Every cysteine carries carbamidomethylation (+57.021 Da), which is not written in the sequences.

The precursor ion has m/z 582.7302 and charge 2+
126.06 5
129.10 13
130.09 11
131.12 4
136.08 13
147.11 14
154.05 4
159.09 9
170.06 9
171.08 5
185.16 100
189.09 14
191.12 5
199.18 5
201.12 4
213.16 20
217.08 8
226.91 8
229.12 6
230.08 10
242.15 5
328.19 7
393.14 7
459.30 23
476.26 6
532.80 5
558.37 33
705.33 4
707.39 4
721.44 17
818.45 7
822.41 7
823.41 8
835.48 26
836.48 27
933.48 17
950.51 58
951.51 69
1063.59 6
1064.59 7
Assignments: y1 +K (147.11) | b2 +SE (217.08) | y1-H2O (129.10) | y1-NH3 (130.09) | a2 (189.09) | immonium Y (136.08)
Call: SENFDDYM(ox)K, probability 50%

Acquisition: Organism of origin: Doryteuthis pealeii. Proteins were digested with trypsin. Fragmentation by HCD; spectra measured on Orbitrap Exploris 480.